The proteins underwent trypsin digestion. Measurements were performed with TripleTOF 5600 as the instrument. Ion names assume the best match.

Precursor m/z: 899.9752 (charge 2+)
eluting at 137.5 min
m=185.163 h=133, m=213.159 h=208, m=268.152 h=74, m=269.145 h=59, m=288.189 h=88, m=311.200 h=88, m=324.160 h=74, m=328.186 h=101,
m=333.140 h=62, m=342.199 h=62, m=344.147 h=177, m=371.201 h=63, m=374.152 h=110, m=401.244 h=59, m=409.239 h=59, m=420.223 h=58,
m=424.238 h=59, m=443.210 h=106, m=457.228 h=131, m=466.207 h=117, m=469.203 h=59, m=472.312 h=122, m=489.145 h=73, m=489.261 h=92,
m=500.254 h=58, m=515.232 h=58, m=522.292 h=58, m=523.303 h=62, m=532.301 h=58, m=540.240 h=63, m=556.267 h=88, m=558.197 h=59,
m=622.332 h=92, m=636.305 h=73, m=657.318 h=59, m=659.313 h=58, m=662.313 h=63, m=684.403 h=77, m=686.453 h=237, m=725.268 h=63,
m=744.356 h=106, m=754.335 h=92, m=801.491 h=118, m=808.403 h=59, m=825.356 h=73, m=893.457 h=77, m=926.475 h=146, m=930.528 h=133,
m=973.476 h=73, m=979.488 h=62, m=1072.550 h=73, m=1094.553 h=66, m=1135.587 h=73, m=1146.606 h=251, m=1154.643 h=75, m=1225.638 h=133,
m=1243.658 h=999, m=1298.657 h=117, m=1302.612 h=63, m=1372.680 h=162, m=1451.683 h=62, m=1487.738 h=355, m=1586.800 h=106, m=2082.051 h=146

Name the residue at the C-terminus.
That is arginine (R).

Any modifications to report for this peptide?
No modification to report.

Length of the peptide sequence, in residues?
16 amino acid residues.

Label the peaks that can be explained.
686.453 y6
801.491 y7
930.528 y8
1146.606 y10
1243.658 y11
622.332 y11++
1372.680 y12
1487.738 y13
744.356 y13++
1586.800 y14
213.159 b2
1225.638 y11-H2O
409.239 b4-H2O
185.163 a2
328.186 LVD internal
344.147 VDE internal
457.228 LVDE internal

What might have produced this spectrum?
* VLVDEPSEEDTIAILR	almost certain, 99%

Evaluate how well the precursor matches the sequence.
That is an error of -0.1 ppm, since the calculated m/z is 899.9753.